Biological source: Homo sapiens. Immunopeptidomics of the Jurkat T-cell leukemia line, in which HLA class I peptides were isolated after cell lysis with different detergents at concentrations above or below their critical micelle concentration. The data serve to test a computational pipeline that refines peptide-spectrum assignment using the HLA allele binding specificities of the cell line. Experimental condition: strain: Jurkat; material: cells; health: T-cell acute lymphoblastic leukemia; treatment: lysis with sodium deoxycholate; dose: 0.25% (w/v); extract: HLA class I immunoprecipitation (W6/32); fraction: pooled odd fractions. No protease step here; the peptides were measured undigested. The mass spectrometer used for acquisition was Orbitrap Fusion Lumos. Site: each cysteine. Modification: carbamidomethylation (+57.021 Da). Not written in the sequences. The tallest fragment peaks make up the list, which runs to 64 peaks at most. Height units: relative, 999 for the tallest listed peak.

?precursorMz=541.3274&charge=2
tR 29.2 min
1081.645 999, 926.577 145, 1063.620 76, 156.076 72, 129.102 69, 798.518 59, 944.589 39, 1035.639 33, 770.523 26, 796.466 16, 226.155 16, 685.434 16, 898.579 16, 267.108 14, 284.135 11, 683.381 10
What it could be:
1) SVKRTLLQH 45%
2) IRSSKLIQH 20%
3) RLSSKLIQH 15%
Measured neutral mass: 1080.640 Da
Annotation (top candidate):
| m/z | ion |
|---|---|
| 156.076 | y1+ |
| 267.108 | y2-NH3+ |
| 284.135 | y2+ |
| 685.434 | b6+ |
| 770.523 | a7+ |
| 798.518 | b7+ |
| 898.579 | a8+ |
| 926.577 | b8+ |
| 1081.645 | precursor+ |